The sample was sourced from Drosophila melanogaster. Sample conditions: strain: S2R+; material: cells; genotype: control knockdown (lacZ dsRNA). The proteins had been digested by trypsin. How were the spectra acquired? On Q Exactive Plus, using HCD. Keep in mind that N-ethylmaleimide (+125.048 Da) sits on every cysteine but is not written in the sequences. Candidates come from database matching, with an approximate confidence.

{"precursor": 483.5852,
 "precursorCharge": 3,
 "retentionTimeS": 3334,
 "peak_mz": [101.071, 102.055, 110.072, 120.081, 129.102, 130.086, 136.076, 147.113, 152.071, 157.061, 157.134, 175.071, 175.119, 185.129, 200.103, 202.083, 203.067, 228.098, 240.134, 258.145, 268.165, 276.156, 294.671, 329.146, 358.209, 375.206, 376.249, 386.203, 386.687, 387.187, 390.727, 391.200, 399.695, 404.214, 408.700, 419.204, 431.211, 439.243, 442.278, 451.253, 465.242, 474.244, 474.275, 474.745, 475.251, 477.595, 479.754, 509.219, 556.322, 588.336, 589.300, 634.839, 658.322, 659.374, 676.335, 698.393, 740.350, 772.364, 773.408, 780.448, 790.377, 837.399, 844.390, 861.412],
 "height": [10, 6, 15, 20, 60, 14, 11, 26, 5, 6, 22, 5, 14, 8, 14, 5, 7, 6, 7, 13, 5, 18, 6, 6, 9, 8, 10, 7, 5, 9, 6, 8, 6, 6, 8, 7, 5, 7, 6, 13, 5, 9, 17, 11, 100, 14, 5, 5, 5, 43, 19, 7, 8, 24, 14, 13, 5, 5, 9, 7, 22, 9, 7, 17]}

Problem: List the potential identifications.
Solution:
* KM(ox)VVDSNALAQEK [99%]

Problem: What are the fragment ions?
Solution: immonium Q at 101.07, immonium E at 102.06, y1-H2O at 129.10, y1-NH3 at 130.09, y1 at 147.11, internal AL-CO at 157.13, internal DS-CO at 175.07, internal AL at 185.13, internal AQ at 200.10, internal SN at 202.08, internal DS at 203.07, y2-H2O at 258.15, y2 at 276.16, y5(2+) at 294.67, internal AQE at 329.15, b3 at 375.21, y3-H2O at 386.20, b7-H2O(2+) at 386.69, y3-NH3 at 387.19, y3 at 404.21, b8(2+) at 431.21, b4 at 474.28, y4 at 475.25, y5 at 588.34, b5 at 589.30, b6-H2O at 658.32, y6 at 659.37, b6 at 676.34, b7-H2O at 772.36, y7 at 773.41, b7 at 790.38, b8-NH3 at 844.39, b8 at 861.41